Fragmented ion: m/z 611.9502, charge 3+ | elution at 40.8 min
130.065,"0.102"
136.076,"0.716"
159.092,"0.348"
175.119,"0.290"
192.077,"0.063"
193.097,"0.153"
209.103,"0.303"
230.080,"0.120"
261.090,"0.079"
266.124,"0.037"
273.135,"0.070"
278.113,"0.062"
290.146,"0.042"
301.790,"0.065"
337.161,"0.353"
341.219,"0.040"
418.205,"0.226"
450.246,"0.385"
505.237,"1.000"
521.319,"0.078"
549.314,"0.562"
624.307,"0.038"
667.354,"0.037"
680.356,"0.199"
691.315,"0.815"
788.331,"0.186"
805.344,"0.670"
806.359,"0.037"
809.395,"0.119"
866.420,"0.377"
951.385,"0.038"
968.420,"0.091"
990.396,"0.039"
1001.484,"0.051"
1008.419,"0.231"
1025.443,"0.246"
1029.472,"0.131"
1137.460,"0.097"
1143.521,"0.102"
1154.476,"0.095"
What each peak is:
y1	175.119
y2	290.146
y3	418.205
y4	505.237
y5	691.315
y7	968.420
y8	1025.443
y9	1154.476
b2	209.103
b3	337.161
b4	450.246
b5	549.314
b6	680.356
b7	809.395
b8	866.420
b9	1029.472
b10	1143.521
y6-NH3	788.331
y8-NH3	1008.419
y9-NH3	1137.460
a5	521.319
a9	1001.484
int. ME	261.090
int. HQ	266.124
int. YN	278.113
int. QLV	341.219
Imm-Y	136.076
Imm-W	159.092
Best candidate: AHQLVMEGYNWSQDR [near certain]
Theoretical neutral mass: 1832.8264 Da; Matched intensity: 84%; Bond coverage: 13 of 14; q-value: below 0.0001; Residues whose order the peaks leave open: A1-H2

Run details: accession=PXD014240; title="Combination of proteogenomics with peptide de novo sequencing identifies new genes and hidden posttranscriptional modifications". The sample was prepared from Sordaria macrospora. Sample details: strain: R19027 (wild type); genotype: wild type; genome: PRJNA391581; material: mycelium; time: 7 days; medium: BMM liquid medium; method: trypsin digestion, pH 8. Enzyme: trypsin.